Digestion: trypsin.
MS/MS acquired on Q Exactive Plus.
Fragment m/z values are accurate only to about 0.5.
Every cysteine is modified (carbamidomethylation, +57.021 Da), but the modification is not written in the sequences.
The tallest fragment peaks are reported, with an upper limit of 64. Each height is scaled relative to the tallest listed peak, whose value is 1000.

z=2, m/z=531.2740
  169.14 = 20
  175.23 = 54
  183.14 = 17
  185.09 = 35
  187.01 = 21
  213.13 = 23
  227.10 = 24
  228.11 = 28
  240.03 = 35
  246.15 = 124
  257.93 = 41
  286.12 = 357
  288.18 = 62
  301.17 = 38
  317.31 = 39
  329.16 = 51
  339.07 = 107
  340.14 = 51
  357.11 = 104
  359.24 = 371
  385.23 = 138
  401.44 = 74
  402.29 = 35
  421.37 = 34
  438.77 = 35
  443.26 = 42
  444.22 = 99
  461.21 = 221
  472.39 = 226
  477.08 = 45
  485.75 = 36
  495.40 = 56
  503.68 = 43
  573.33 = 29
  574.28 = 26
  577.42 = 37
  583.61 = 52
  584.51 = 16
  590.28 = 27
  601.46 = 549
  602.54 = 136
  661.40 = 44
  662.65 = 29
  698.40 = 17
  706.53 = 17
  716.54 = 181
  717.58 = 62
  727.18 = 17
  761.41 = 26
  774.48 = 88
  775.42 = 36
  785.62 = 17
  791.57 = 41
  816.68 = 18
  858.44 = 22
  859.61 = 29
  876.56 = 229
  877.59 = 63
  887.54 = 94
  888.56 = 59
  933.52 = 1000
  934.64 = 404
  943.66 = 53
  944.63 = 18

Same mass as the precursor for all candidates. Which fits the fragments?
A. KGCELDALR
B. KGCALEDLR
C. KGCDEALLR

C - KGCDEALLR. b and y ions matched to peaks: 10 for A, 9 for B and 16 for C.

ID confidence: 99%
Fragment ions: 175.23 y1; 288.18 y2; 401.44 y3; 472.39 y4; 601.46 y5; 716.54 y6; 876.56 y7; 438.77 y7^2+; 933.52 y8; 461.21 b4; 590.28 b5; 661.40 b6; 774.48 b7; 887.54 b8; 858.44 y7-H2O; 169.14 b2-NH3; 329.16 b3-NH3; 443.26 b4-H2O; 444.22 b4-NH3; 573.33 b5-NH3; 602.54 y5 M+1; 717.58 y6 M+1; 775.42 b7 M+1; 877.59 y7 M+1; 888.56 b8 M+1; 934.64 y8 M+1